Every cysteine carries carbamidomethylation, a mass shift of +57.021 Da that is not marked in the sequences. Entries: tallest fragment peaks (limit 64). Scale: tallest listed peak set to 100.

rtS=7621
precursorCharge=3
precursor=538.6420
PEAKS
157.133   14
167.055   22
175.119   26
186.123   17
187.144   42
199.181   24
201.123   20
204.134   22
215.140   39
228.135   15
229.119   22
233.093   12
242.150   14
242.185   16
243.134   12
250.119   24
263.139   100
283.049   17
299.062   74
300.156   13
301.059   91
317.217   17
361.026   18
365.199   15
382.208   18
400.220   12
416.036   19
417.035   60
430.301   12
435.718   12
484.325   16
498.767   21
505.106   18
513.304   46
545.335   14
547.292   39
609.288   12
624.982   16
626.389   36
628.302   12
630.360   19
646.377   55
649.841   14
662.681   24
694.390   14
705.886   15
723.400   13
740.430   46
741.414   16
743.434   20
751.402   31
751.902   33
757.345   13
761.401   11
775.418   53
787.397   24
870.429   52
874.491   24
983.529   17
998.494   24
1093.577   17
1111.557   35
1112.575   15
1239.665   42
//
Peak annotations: 204.134 [y(2)], 317.217 [y(3)], 430.301 [y(4)], 545.335 [y(5)], 646.377 [y(6)], 775.418 [y(7)], 874.491 [y(8)], 400.220 [b(4)], 513.304 [b(5)], 626.389 [b(6)], 740.430 [b(7)], 705.886 [b(13)++], 186.123 [y(2)-H2O], 382.208 [b(4)-H2O], 723.400 [b(7)-NH3]
Peptide candidates:
1. KVGDLLNVETDILGK (secure, 99%)
Mods: none; Elemental formula: C71H124N18O24; Calculated monoisotopic mass: 1612.9036 Da; Precursor error: +0.4 ppm; Matched intensity: 24%; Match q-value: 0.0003; From protein: Riboflavin synthase (ribE, O67604); Residues: 171-185; Taxon: Aquifex aeolicus; Neutral mass: 1612.904 Da

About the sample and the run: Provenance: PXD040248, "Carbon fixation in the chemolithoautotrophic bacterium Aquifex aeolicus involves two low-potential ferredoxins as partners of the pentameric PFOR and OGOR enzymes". Sampled organism(s): Aquifex aeolicus. Conditions of this sample: strain: VF5; material: cells; medium: SME mineral medium with H2/CO2 and thiosulfate; time: late exponential phase; extract: soluble fraction. The sample was digested using trypsin. Instrument: Q Exactive (fragmentation by HCD).